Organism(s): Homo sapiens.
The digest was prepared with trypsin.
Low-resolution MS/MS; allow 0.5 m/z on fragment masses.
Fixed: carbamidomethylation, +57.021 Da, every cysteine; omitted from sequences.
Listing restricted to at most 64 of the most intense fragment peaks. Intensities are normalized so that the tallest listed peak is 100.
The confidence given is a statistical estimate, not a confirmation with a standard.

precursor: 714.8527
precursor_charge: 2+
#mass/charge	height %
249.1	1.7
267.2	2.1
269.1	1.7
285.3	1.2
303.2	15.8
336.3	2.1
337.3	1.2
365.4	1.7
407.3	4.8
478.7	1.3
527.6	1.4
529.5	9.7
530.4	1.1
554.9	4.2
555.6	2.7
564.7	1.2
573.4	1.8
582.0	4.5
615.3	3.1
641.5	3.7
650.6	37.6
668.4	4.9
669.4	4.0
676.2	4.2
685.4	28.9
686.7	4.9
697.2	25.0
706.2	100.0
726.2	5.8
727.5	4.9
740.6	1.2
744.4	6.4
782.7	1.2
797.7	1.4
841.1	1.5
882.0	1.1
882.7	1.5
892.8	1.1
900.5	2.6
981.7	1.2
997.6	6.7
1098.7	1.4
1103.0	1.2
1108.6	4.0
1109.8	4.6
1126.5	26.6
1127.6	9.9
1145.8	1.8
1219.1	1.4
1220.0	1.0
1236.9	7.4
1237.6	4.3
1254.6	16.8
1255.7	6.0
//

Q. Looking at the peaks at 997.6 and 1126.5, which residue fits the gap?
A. The distance between the peaks is 128.9, which fits the residue mass of glutamate (E), 129.0.

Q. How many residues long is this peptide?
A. Number of residues: 12.

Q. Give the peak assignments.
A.
267.2  b2
303.2  y2
336.3  b3-H2O
407.3  b4-H2O
529.5  y4 or y9-H2O^2
582.0  y10^2
641.5  y11-H2O^2
650.6  y11^2
668.4  y5-NH3
685.4  y5
706.2  precursor-H2O^2
726.2  b7-H2O
744.4  b7
900.5  b8
997.6  b9
1108.6  b10-H2O
1126.5  b10
1127.6  b10 iso1
1254.6  b11
1255.7  b11 iso1

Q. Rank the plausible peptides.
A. EHSAFGDRPEKR 99%

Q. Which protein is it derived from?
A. Protein transport protein Sec16A (SEC16A, O15027), residues 1303 to 1314.

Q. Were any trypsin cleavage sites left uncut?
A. Missed cleavages: 1; C-terminal to K11.

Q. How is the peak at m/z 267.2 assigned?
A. The annotation at m/z 267.2 is b2, which stands for the first 2 residues (EH), charge 1+.